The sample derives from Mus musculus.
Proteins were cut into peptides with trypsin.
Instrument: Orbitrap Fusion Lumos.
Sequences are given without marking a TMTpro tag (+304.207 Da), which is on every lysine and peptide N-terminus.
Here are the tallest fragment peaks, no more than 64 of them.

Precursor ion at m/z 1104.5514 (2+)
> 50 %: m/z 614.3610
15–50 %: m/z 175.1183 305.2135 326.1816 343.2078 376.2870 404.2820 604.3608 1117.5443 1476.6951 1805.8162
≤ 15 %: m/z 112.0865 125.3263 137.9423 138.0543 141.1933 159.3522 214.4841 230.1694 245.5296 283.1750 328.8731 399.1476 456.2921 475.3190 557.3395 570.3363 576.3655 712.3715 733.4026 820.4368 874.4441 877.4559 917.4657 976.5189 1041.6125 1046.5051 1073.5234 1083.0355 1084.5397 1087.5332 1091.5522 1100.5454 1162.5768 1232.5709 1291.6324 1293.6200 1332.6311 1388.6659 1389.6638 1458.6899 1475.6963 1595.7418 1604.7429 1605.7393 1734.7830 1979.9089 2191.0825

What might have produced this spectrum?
{"VAEESGVDAETSDGTLPAR": "99%"}

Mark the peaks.
112.0865 is Imm-R-NH3 | 175.1183 is y1+ | 305.2135 is intact tag | 326.1816 is y3-NH3+ | 343.2078 is y3+ | 376.2870 is a1+ | 404.2820 is b1+ | 456.2921 is y4+ | 475.3190 is b2+ | 557.3395 is y5+ | 576.3655 is a3+ | 604.3608 is b3+ | 614.3610 is y6+ | 733.4026 is b4+ | 820.4368 is b5+ | 877.4559 is b6+ | 917.4657 is y9+ | 976.5189 is b7+ | 1046.5051 is y10+ | 1091.5522 is b8+ | 1117.5443 is y11+ | 1232.5709 is y12+ | 1291.6324 is b10+ | 1388.6659 is y14+ | 1475.6963 is y15+ | 1604.7429 is y16+ | 1734.7830 is b15-H2O+